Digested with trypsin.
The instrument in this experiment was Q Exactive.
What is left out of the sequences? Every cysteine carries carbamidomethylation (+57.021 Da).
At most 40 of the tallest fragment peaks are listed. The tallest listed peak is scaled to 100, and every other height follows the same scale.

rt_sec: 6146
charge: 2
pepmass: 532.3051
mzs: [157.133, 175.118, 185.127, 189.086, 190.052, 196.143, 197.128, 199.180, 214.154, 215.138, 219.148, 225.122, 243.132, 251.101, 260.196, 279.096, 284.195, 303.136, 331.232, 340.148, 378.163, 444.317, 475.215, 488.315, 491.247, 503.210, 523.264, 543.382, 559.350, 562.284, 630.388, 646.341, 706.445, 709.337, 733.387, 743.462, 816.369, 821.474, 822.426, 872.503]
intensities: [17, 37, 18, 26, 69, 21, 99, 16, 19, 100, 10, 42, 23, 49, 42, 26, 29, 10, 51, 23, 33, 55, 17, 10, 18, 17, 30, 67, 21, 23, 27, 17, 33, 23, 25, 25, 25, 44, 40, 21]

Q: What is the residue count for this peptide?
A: 9 residues.

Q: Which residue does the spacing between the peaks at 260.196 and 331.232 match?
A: Observed difference: 71.036. Matching residue: alanine (A). Residue mass: 71.037.

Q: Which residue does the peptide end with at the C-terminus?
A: Lysine [K].

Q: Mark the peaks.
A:
157.133: int. LA-CO
185.127: int. LA
215.138: a2
225.122: b2-H2O
243.132: b2
251.101: int. DY-CO
260.196: y2
279.096: int. DY
284.195: int. VLA
331.232: y3
340.148: b3-H2O
378.163: int. DYV
444.317: y4
491.247: int. LDYV
503.210: b4-H2O
543.382: y5
706.445: y6
821.474: y7

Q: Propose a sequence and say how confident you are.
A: ELDYVLAIK
Probability: 99%